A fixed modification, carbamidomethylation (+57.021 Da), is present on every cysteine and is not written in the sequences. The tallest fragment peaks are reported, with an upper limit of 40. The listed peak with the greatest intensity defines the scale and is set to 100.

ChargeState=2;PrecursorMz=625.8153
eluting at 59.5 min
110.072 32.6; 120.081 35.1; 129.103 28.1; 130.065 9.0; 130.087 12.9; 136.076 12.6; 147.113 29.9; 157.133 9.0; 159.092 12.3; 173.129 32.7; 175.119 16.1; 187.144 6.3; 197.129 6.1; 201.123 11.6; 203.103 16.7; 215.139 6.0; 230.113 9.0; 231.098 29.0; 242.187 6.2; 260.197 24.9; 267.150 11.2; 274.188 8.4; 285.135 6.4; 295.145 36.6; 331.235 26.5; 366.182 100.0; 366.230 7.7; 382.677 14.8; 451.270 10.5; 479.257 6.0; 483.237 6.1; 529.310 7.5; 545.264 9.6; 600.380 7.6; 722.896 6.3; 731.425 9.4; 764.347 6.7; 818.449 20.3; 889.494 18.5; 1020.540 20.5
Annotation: 231.098 is b2+, 1020.540 is y9+, 818.449 is y7+, 889.494 is y8+, 203.103 is a2+, 175.119 is y1+, 731.425 is y6+, 600.380 is y5+
Leading candidate: TEMASMIQAIR
Probability correct: 99%
Backbone bonds with an ion: 6 of 10
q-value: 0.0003

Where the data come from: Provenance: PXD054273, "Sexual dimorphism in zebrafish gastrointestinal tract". The sample under study is from Danio rerio. Recorded for this sample: material: gastrointestinal tract. Protease: trypsin. Data were collected with HCD fragmentation on Q Exactive HF.